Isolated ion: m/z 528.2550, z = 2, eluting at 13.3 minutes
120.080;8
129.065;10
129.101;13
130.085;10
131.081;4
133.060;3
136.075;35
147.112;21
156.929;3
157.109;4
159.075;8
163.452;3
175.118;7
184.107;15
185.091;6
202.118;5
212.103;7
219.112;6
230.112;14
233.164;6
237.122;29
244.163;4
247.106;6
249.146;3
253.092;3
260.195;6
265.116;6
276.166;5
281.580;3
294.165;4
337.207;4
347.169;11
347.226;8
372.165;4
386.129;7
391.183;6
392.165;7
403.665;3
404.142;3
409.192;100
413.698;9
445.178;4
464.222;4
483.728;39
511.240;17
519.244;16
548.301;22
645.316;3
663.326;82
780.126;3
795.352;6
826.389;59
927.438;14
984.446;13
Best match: AGTYDSNSIK - almost certain, 99%
Formula: C44H70N12O18
Precursor mass error: +2.2 ppm
Cleavages seen: 7 of 9
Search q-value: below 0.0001
Protein match: Mediator of RNA polymerase II transcription subunit 18 (mdt-18, Q966M5)
Measured neutral mass: 1054.495 Da
Assignments:
120.080;8 <?>
129.065;10 <b2>
129.101;13 <y1-18>
130.085;10 <y1-17>
131.081;4 <internal GT-28>
133.060;3 <?>
136.075;35 <imm(Y)>
147.112;21 <y1>
156.929;3 <?>
157.109;4 <?>
159.075;8 <internal GT>
163.452;3 <?>
175.118;7 <?>
184.107;15 <?>
185.091;6 <?>
202.118;5 <a3>
212.103;7 <b3-18>
219.112;6 <?>
230.112;14 <b3>
233.164;6 <?>
237.122;29 <internal TY-28>
244.163;4 <?>
247.106;6 <internal TY-18>
249.146;3 <?>
253.092;3 <?>
260.195;6 <y2>
265.116;6 <internal TY>
276.166;5 <?>
281.580;3 <?>
294.165;4 <?>
337.207;4 <?>
347.169;11 <?>
347.226;8 <y3>
372.165;4 <?>
386.129;7 <?>
391.183;6 <?>
392.165;7 <?>
403.665;3 <?>
404.142;3 <?>
409.192;100 <?>
413.698;9 <y7(2+)>
445.178;4 <?>
464.222;4 <y8(2+)>
483.728;39 <y9-18(2+)>
511.240;17 <?>
519.244;16 <precursor-18(2+)>
548.301;22 <y5>
645.316;3 <y6-18>
663.326;82 <y6>
780.126;3 <?>
795.352;6 <?>
826.389;59 <y7>
927.438;14 <y8>
984.446;13 <?>

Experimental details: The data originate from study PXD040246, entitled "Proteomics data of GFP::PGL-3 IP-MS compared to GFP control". The specimen is from Caenorhabditis elegans. Sample details: material: embryos; treatment: heat stress (26 °C); extract: GFP-Trap immunoprecipitation. Digestion: trypsin. Acquisition: HCD on Orbitrap Exploris 480.